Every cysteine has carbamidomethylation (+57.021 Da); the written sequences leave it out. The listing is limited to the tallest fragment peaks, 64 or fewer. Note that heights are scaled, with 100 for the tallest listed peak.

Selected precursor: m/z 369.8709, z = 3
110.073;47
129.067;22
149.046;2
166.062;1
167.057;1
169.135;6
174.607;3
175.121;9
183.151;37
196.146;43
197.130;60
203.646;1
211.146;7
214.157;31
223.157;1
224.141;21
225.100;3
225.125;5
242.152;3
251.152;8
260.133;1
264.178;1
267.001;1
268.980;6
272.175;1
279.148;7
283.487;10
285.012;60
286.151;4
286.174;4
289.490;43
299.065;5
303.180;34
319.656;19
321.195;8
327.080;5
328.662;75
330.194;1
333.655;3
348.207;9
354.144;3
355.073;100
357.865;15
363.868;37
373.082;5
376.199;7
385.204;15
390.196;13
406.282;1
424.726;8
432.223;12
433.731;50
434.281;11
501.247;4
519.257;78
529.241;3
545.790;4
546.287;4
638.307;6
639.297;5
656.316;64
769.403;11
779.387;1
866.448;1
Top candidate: QIPIHSEQR
Match confidence: very strong, 99%
Formula: C47H78N16O15
Precursor error: +6.9 ppm
Source protein: Zinc phosphodiesterase ELAC protein 2 (ELAC2, Q9BQ52)
Protein's organism: Homo sapiens
Peak assignments: 175.12 y1; 303.18 y2; 432.22 y3; 519.26 y4; 260.13 y4++; 656.32 y5; 328.66 y5++; 769.40 y6; 385.20 y6++; 866.45 y7; 433.73 y7++; 289.49 y7+++; 242.15 b2; 286.15 y2-NH3; 501.25 y4-H2O; 638.31 y5-H2O; 319.66 y5-H2O++; 376.20 y6-H2O++; 424.73 y7-H2O++; 224.14 b2-H2O; 225.13 b2-NH3; 321.20 b3-H2O; 434.28 b4-H2O; 286.17 b5-H2O++; 214.16 a2; 363.87 p-H2O+++; 183.15 int. IP-CO; 211.15 int. IP; 223.16 int. IH-CO; 225.10 int. HS; 251.15 int. IH; 348.21 int. PIH; 354.14 int. HSE; 110.07 imm H

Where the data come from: Source species: Homo sapiens. Fragmentation = HCD.